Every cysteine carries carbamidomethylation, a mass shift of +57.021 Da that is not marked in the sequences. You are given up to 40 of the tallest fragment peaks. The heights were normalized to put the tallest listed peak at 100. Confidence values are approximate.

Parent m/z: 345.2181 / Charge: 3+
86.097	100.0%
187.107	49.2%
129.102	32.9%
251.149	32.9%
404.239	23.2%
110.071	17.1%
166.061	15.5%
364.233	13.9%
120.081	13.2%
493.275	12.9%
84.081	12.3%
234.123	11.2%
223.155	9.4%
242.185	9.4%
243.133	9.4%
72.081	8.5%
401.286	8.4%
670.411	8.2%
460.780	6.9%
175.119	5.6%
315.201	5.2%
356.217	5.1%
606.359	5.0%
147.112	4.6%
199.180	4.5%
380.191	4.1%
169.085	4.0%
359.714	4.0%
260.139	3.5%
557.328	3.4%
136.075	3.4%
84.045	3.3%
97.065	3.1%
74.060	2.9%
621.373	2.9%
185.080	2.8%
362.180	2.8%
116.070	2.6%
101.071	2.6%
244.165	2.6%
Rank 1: LIHLEIKPA 0.99
Theoretical neutral mass: 1032.6332 Da; Error: -0.7 ppm; Intensity explained: 72%; Bonds covered: 7 of 8; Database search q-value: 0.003; Precursor neutral mass: 1032.632 Da; Residues whose order the peaks leave open: P8-A9
Interpreted peaks: 187.107 = y_2, 315.201 = y_3, 557.328 = y_5, 670.411 = y_6, 404.239 = y_7^2, 460.780 = y_8^2, 364.233 = b_3, 606.359 = b_5, 199.180 = a_2, 223.155 = int. IH-CO, 242.185 = int. IK, 243.133 = int. LE, 251.149 = int. IH, 356.217 = int. LEI, 362.180 = int. HLE-H2O, 380.191 = int. HLE, 493.275 = int. IHLE, 84.045 = immonium E-H2O, 84.081 = immonium K-NH3, 86.097 = immonium L/I, 110.071 = immonium H

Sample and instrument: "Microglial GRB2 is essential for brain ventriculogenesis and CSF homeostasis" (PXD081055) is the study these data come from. Sample source (organism): Mus musculus. Sample conditions: material: whole brain; genotype: wild type (Grb2 fl/fl control). Proteins were subjected to digestion with trypsin. The fragmentation method was HCD, and the measurements were made on Q Exactive Plus.